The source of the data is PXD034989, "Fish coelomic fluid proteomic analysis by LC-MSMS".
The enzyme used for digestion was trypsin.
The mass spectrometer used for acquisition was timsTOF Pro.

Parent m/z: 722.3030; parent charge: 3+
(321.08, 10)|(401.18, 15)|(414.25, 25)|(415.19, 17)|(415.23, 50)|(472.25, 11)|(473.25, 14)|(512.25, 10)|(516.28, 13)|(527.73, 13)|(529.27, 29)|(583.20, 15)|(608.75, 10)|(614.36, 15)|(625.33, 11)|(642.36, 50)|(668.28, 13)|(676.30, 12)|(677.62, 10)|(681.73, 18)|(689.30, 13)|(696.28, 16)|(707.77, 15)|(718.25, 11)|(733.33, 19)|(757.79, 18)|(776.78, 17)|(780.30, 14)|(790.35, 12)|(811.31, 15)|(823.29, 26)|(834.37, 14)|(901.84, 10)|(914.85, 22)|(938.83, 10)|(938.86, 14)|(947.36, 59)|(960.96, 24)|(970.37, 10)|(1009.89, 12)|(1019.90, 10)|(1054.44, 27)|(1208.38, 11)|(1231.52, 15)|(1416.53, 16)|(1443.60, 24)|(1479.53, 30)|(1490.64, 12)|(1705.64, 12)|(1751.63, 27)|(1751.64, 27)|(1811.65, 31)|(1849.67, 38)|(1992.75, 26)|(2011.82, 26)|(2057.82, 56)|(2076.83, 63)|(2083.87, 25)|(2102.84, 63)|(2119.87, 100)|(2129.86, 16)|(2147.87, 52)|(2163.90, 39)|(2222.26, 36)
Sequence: KVWDM[Oxidation]M[Oxidation]ETYDTGC[Carbamidomethyl]TPGGGK, 99%
Formula: C90H137N23O33S3 | Intensity explained: 16% | Bonds covered: 9 of 18 | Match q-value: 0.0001 | Precursor neutral mass: 2163.887 Da | Order not fixed by the main ion series: K1-W3, M6-Y9, G12-C13, P15-G18
Interpreted peaks: 414.25 b3, 415.23 y5, 512.25 b4-NH3, 516.28 y6, 529.27 b4, 608.75 b9^2, 676.30 b5, 707.77 b11-H2O^2, 733.33 y8, 834.37 y9, 1009.89 b18^2, 1751.64 y16